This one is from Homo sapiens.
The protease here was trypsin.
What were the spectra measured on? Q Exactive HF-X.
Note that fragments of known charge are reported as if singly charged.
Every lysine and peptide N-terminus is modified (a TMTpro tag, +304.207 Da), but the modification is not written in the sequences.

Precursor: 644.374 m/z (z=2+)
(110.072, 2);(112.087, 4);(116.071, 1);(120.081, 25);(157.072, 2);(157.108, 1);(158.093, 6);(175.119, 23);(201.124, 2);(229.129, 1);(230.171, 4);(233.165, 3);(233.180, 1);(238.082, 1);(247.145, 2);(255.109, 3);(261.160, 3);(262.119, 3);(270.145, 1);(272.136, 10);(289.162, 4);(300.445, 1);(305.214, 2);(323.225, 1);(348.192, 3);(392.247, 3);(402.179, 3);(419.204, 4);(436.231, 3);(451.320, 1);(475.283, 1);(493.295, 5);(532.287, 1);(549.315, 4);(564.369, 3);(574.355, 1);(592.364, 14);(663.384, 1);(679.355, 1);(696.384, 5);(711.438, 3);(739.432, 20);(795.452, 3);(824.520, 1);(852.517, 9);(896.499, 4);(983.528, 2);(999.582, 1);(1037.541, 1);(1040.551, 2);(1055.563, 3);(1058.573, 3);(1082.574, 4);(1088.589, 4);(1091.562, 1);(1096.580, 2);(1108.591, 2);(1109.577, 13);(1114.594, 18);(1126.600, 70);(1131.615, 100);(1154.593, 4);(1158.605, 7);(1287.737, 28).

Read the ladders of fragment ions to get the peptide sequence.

Given a precursor m/z of 644.374 and a charge of 2+, the neutral mass equals 1286.733 Da.

Stepping through the y ions from the C-terminus, beginning from water plus a proton (19.018):
y1 175.119: +156.101 = R
y2 289.162: +114.043 = N
y3 436.231: +147.069 = F
y4 549.315: +113.084 = L/I
y5 696.384: +147.069 = F
y6 795.452: +99.068 = V
y7 896.499: +101.047 = T
Intact peptide (MH+) less the final y ion: 391.24 = S with the terminal +304.21

b ladder, read from the N-terminal end, beginning with a proton (1.007):
b1 392.247: +391.240 = S with the terminal +304.21
b2 493.295: +101.048 = T
b3 592.364: +99.069 = V
b4 739.432: +147.068 = F
b5 852.517: +113.085 = L/I
b6 999.582: +147.065 = F
What is left from the last b ion to MH+ less water: 270.15 = a mass that would fit N + R

Spectrum assigned to STVFLFNR (calc. 1286.731 Da). These steps cannot tell L from I.

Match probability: 99%
Peaks accounted for:
1287.737,precursor
120.081,F immonium
175.119,y1
739.432,b4
592.364,b3
272.136,y2-17
852.517,b5
158.093,y1-17
493.295,b2
696.384,y5
112.087,R-17 immonium
289.162,y2
419.204,y3-17
896.499,y7
549.315,y4
436.231,y3
795.452,y6
348.192,internal TVF
711.438,a4
392.247,b1
564.369,a3
305.214,whole tag
574.355,b3-18
679.355,y5-17
532.287,y4-17
824.520,a5
475.283,b2-18
157.108,y1-18
999.582,b6